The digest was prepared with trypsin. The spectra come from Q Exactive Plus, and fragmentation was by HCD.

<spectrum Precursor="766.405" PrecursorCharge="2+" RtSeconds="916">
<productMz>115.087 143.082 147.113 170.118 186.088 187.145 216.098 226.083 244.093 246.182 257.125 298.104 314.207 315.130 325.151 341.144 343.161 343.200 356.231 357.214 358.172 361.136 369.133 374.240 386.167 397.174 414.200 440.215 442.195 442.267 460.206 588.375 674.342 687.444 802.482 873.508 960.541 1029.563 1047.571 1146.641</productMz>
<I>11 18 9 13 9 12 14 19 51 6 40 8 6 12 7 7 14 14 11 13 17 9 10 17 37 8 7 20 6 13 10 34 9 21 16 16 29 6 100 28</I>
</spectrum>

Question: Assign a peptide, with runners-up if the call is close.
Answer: AANEVSSADVK[+86.0368]QVK
Estimated probability: 0.90

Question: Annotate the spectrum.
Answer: y1 (147.113); y2 (246.182); y3 (374.240); y4 (588.375); y5 (687.444); y7 (873.508); y8 (960.541); y9 (1047.571); y10 (1146.641); b2 (143.082); b3 (257.125); b4 (386.167); y3-18 (356.231); y3-17 (357.214); y9-18 (1029.563); a2 (115.087); a4 (358.172); int AN (186.088); int NE-28 (216.098); int NE-18 (226.083); int NE (244.093); int VK[+86.0368] (314.207); int ANE (315.130); int NEV-18 (325.151); int NEV (343.161); int K[+86.0368]Q (343.200); int SSAD (361.136); int ANEV (414.200); int VK[+86.0368]Q (442.267)